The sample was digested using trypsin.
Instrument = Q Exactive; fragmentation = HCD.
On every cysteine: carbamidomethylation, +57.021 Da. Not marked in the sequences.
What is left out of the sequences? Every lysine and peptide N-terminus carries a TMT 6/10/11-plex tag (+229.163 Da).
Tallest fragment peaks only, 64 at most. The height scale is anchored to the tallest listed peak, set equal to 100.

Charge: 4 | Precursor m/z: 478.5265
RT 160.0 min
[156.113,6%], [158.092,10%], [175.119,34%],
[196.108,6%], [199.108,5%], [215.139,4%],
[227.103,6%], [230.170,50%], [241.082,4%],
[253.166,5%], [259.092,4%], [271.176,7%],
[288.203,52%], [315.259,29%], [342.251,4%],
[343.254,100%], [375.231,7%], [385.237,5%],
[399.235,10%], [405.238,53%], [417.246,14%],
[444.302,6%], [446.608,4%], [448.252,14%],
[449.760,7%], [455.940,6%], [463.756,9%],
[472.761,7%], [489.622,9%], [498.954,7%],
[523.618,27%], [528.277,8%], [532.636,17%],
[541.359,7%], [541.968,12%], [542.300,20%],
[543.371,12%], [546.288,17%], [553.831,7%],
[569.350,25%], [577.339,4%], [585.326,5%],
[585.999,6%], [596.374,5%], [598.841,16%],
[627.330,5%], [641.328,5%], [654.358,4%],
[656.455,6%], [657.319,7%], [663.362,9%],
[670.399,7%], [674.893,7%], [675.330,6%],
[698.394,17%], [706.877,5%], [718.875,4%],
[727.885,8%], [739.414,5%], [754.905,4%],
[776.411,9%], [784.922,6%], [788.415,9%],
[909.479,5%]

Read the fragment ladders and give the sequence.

The neutral mass is 1910.077 Da for the 4+ precursor at m/z 478.5265.

y ladder, read from the C-terminal end, beginning with water plus a proton (19.018):
y1 175.119: +156.101 = R
y2 288.203: +113.084 = L/I
y3 417.246: +129.043 = E
y4 546.288: +129.042 = E
y5 675.330: +129.042 = E
y6 788.415: +113.085 = L/I
Subtract the last y ion from the whole peptide (MH+): 1122.67 = a gap, not read here

The b ions, taken from the N-terminus, build up from a proton (1.007):
b1 343.254: +342.247 = L/I with the terminal +229.16
b3 569.350: +226.096 = maybe E + P; order not shown
b4 698.394: +129.044 = E

b 698.394 plus y 788.415 differs from the neutral mass plus two protons by 425.28 = a gap, not read here

Sequence with mass gaps: L{226.096}E{425.28}LEEELR. Leu and Ile weigh the same, so both are written L.

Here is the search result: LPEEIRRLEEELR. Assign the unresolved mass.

- PE: calculated 226.095, observed 226.096
- IRR: calculated 425.286, observed 425.28
Its calculated mass is 1910.079 Da, and the precursor gives 1910.077.

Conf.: 99%
Assignments: y1 +R 175.12; y2 +L 288.20; y3 +E 417.25; y4 +E 546.29; y5 +E 675.33; y6 +L 788.42; y7++ +R 472.76; y9+++ +IR 405.24; y10+++ +E 448.25; y12++ +PE 784.92; y12+++ 523.62; b1 +L 343.25; b3 +PE 569.35; b4 +E 698.39; b7+++ +IRR 375.23; b9+++ +LE 455.94; b10+++ +E 498.95; b11+++ +E 541.97; y1-NH3 158.09; y2-NH3 271.18; y3-H2O 399.24; y4-H2O 528.28; y5-H2O 657.32; y7-H2O++ 463.76; y8-NH3++ 542.30; y9-NH3++ 598.84; y10-NH3++ 663.36; y11-NH3++ 727.89; y12-NH3++ 776.41; b7-NH3++ 553.83; b9-NH3++ 674.89; b10-NH3++ 739.41; a1 315.26; a3 541.36; a4 670.40; PE-CO internal 199.11; PE internal 227.10; EE-H2O internal 241.08; EE internal 259.09; tag ion 230.17